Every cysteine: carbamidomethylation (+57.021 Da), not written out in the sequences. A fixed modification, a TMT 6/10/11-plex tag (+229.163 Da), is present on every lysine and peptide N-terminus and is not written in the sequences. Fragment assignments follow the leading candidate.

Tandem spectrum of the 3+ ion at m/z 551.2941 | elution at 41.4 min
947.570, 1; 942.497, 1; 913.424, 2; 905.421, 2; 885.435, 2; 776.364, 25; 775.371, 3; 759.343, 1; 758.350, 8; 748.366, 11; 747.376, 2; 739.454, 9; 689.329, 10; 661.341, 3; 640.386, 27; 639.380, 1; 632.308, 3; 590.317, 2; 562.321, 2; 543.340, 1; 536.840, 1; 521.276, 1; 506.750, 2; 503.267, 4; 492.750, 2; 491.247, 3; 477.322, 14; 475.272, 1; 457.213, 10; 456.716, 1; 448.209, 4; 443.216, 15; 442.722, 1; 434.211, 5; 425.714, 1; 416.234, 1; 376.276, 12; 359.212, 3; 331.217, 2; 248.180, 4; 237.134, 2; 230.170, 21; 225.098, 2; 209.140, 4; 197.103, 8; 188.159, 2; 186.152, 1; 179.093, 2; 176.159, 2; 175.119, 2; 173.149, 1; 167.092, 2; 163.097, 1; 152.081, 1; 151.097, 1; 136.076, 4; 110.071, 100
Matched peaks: y1 +K (376.276), y2 +T (477.322), y3 +Y (640.386), y4 +V (739.454), b1 +E (359.212), b2 +G (416.234), b3 +S (503.267), b4 +Q(+0.98) (632.308), b5 +G (689.329), b6 +S (776.364), b7 +H (913.424), b7²⁺ (457.213), b8²⁺ +V (506.750), b6-H2O (758.350), b7-H2O²⁺ (448.209), a1 (331.217), a3 (475.272), a6 (748.366), int SH-CO (197.103), int HV-CO (209.140), int SH (225.098), int HV (237.134), H immonium (110.071), Y immonium (136.076), cleaved tag (230.170)
ID: EGSQ(+0.98)GSHVYTK
Certainty: 99%
PTMs: deamidation on Q4 | Chemical formula: C66[13C]8H116N16[15N]2O24 | Intensity explained: 80% | Cleavages seen: 10 of 10 | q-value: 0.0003 | From protein: Alpha-2-macroglobulin (A2M, Q7SIH1) | Residues: 1174-1184 | Protein's organism: Bos taurus | Precursor neutral mass: 1650.860 Da | Residues whose order the peaks leave open: none

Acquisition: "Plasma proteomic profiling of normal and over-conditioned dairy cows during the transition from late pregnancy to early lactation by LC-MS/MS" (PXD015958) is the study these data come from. Taxonomy: Bos taurus. Recorded for this sample: strain: Holstein; material: blood plasma. Proteins were subjected to digestion with trypsin. MS instrument: Q Exactive Plus.